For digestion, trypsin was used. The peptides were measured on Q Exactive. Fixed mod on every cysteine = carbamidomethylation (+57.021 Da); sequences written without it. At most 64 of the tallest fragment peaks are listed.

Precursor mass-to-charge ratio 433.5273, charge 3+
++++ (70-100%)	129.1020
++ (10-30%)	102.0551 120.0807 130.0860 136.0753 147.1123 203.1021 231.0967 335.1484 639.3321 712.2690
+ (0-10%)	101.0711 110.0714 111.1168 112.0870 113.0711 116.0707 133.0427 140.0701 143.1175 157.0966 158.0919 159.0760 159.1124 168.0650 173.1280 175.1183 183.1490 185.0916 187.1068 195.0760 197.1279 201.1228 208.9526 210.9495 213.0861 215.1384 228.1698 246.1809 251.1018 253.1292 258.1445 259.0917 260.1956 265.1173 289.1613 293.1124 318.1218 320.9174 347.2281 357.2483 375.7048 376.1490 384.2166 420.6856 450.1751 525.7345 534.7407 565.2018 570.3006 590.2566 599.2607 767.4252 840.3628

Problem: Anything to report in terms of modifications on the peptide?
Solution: Nope.

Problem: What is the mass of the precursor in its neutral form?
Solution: The m/z less the proton mass (1.00728), all multiplied by 3, is 1297.560 Da.

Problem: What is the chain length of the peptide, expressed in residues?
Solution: 10 residues in total.

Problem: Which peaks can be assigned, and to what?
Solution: Imm-E (102.0551) | Imm-R-NH3 (112.0870) | Imm-F (120.0807) | Imm-C(cam) (133.0427) | y1-NH3 (158.0919) | y1 (175.1183) | a2 (203.1021) | b2-H2O (213.0861) | b2 (231.0967) | y2-NH3 (318.1218) | y2 (335.1484) | y6^2+ (420.6856) | y3 (450.1751) | y8-H2O^2+ (525.7345) | y8^2+ (534.7407) | y4 (565.2018) | y9-H2O^2+ (590.2566) | y9^2+ (599.2607) | y5 (712.2690) | y6 (840.3628)

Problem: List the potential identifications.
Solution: TEEVKFDDCR
Posterior probability: 99%

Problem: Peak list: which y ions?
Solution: y1, y2, y3, y4, y5, y6, y8 and y9.

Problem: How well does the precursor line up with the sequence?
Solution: A theoretical m/z of 433.5276 puts the error at -0.6 ppm.

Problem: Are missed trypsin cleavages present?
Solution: Yes, 1; the enzyme did not cut after K5.

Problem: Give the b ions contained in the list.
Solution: b2.